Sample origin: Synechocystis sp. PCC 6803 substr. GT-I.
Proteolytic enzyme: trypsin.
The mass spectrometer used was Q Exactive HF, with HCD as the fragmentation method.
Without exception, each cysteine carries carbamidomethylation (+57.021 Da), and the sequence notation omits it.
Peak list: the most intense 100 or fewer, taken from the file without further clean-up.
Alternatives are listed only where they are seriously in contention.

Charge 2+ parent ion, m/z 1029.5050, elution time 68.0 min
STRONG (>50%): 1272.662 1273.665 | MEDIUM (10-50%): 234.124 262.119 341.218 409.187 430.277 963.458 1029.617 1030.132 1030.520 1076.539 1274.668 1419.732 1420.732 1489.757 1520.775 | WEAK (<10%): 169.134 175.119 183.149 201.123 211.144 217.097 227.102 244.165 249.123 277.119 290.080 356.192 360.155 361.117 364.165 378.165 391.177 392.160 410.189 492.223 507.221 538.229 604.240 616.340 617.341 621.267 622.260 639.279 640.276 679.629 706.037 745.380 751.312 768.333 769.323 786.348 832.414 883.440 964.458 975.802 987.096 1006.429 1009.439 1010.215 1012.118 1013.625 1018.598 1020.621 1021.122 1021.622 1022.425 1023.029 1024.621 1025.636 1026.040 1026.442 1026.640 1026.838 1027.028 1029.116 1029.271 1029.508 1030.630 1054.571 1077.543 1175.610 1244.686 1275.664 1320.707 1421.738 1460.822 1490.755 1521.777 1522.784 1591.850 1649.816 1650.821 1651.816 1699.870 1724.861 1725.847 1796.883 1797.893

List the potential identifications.
NFFETFPVIMTDADGVVR - 99%

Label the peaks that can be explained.
175.12 [y1], 430.28 [y4], 616.34 [y6], 832.41 [y8], 963.46 [y9], 1076.54 [y10], 1175.61 [y11], 1272.66 [y12], 1419.73 [y13], 1520.78 [y14], 1649.82 [y15], 1796.88 [y16], 262.12 [b2], 409.19 [b3], 538.23 [b4], 639.28 [b5], 786.35 [b6], 391.18 [b3-H2O], 392.16 [b3-NH3], 621.27 [b5-H2O], 768.33 [b6-H2O], 769.32 [b6-NH3], 234.12 [a2], 1029.51 [precursor^2+], 249.12 [internal-TF], 277.12 [internal-FE], 360.16 [internal-FET-H2O], 378.17 [internal-FET], 410.19 [b3 13C], 617.34 [y6 13C], 964.46 [y9 13C], 1077.54 [y10 13C], 1273.67 [y12 13C], 1274.67 [y12 13C2], 1275.66 [y12 13C3], 1420.73 [y13 13C], 1421.74 [y13 13C2], 1521.78 [y14 13C], 1522.78 [y14 13C2], 1650.82 [y15 13C], 1651.82 [y15 13C2], 1797.89 [y16 13C]